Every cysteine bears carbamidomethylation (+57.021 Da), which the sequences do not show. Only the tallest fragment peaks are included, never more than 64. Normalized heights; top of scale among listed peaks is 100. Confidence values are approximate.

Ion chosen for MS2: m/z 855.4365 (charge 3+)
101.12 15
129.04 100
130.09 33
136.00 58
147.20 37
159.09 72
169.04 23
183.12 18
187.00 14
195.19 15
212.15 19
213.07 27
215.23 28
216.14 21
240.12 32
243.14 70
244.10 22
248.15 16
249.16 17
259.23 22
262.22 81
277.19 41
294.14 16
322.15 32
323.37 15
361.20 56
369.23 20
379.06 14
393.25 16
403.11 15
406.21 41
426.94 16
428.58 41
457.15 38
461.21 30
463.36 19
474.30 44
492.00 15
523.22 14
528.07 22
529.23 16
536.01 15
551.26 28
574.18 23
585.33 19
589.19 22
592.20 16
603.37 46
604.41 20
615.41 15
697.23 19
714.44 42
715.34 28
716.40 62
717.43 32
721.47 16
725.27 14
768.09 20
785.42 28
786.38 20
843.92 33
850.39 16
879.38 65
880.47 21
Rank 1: KEPPVYAAGSLEEQWYLEIVDK
How sure: 99%
Mods: none | Molecular formula: C119H178N26O37 | Monoisotopic mass: 2563.2846 Da | Error: +1.2 ppm | Bonds covered: 10 of 21 | Neutral mass: 2563.288 Da
Annotated peaks: 262.22 [y(2)], 159.09 [immonium W], 879.38 [y(7)], 716.40 [y(6)], 136.00 [immonium Y], 361.20 [y(3)], 603.37 [y(5)], 474.30 [y(4)], 714.44 [b(6)], 147.20 [y(1)], 240.12 [b(2)-18], 717.43 [y(6) isotope], 551.26 [b(5)], 785.42 [b(7)], 880.47 [y(7) isotope], 604.41 [y(5) isotope], 585.33 [y(5)-18], 393.25 [b(7)^2], 101.12 [a(1)]

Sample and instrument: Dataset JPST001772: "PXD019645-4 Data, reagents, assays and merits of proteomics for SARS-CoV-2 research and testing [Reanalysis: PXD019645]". Proteins were proteolysed with trypsin. Instrument = Orbitrap Fusion Lumos. Expect fragment mass errors of up to 0.5 m/z.